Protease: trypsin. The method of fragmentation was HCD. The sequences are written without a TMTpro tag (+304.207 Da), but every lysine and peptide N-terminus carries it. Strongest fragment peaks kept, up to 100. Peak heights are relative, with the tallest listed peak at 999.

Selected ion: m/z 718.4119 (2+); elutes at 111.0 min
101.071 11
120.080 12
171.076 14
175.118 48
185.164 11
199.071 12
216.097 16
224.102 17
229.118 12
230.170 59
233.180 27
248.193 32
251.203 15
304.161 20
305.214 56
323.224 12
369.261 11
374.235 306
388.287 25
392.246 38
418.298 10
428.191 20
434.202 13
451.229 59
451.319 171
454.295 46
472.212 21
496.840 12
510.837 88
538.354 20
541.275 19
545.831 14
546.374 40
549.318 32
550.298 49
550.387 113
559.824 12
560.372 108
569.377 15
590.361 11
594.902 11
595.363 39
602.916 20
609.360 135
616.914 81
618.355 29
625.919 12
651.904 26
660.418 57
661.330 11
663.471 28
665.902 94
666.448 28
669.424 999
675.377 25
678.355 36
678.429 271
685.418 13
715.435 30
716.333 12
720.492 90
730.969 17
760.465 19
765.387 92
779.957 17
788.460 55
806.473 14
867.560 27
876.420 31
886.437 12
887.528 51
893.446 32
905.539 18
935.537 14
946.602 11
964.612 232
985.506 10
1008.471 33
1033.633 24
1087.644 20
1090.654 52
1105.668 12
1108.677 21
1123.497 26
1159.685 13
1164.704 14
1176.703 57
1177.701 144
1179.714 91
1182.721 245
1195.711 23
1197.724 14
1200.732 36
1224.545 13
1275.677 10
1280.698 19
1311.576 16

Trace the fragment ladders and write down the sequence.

A neutral mass of 1434.809 Da follows from the precursor at m/z 718.4119 with charge 2+.

The y ladder begins at 19.018 (water plus a proton) and is read from the C-terminus:
y1 451.319: +432.301 = K(+304.21)
y2 550.387: +99.068 = V
y3 663.471: +113.084 = L/I
y4 720.492: +57.021 = G
y5 867.560: +147.068 = F
y6 964.612: +97.052 = P
Interval from the last y ion to the full peptide (MH+): 471.20 = S(+79.97) with the terminal +304.21

b-ion series, N-terminus onward, starting at 1.007 (a proton):
b1 472.212: +471.205 = S(+79.97) with the terminal +304.21
b3 716.333: +244.121 = a gap (could be F + P, or L/I + M, in either order)
b5 886.437: +170.104 = a gap (could be A + V, or G + L/I, in either order)
b6 985.506: +99.069 = V
Whole peptide (MH+, less water) minus the last b ion: 432.30 = K(+304.21)

Peptide: S[+79.9663]PFGIVK | calculated mass: 1434.813 Da. These steps cannot tell L from I.

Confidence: 0.99
Matched peaks: imm(F) = 120.08, intact tag = 305.21, y1+ = 451.32, b1+ = 472.21, a2+ = 541.28, y2+ = 550.39, b3-H3PO4+ = 618.36, y3+ = 663.47, precursor-H3PO4++ = 669.42, b4-H3PO4+ = 675.38, b3+ = 716.33, y4+ = 720.49, b5-H3PO4+ = 788.46, y5+ = 867.56, b5+ = 886.44, b6-H3PO4+ = 887.53, y6+ = 964.61, b6+ = 985.51